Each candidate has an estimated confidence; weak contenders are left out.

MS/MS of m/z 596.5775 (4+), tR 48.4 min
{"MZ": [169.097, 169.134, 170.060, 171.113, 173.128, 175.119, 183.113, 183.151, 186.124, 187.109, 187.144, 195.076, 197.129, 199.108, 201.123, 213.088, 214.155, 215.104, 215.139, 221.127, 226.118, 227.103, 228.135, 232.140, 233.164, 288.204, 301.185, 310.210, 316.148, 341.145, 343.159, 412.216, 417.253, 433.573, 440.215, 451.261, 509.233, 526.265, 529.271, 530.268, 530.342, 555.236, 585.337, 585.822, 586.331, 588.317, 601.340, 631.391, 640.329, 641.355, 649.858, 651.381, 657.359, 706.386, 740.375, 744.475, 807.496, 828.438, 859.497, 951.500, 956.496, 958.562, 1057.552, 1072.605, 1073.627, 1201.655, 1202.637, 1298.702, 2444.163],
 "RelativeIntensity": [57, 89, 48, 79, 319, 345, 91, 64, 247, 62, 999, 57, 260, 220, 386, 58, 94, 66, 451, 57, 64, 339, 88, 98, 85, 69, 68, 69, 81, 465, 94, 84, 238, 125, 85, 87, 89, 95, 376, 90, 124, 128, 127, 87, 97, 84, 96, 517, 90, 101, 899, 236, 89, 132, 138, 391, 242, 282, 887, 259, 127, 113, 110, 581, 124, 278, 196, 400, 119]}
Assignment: TILSNQTVDIPENVDITLK[Carbamidomethyl]GR
How sure: 90%
Alternative assignments: none
Calculated monoisotopic mass: 2382.2755 Da; Error: +2.3 ppm; Cleavages seen: 13 of 20; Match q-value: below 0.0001; Protein match: Large ribosomal subunit protein uL6 (RPL9, P32969); Location: 3-23; Taxon: Homo sapiens; Precursor neutral mass: 2382.281 Da; Residues the ladder does not order: T1-I2, L3-Q6, T7-I10
Peak annotations:
ion	m/z
a2+	187.144
y11++	649.858
y7+	859.497
y9+	1072.605
y5+	631.391
internal PEN	341.145
b2+	215.139
y11+	1298.702
y6+	744.475
internal LS	201.123
y1+	175.119
internal PE	227.103
internal LS-CO	173.128
y10+	1201.655
b2-H2O+	197.129
y3+	417.253
internal PE-CO	199.108
y11+++	433.573
y4+	530.342
y8+	958.562
y11-NH3++	641.355
y2+	232.140
y10++	601.340
internal ENV	343.159
internal LS-H2O	183.113
b6-NH3+	640.329
b6+	657.359
internal PENV	440.215
internal TVD	316.148
b3-H2O+	310.210
internal VD	215.104
internal VD-CO	187.109

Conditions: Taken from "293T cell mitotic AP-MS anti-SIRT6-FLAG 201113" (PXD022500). Organism(s): Homo sapiens. Recorded for this sample: strain: HEK293T; material: cells; treatment: paclitaxel (mitotic arrest); time: mitosis; medium: DMEM with 10% fetal bovine serum; extract: anti-FLAG immunoprecipitation, in-gel digest. The sample was digested using trypsin. MS instrument: Q Exactive HF | fragmentation: HCD.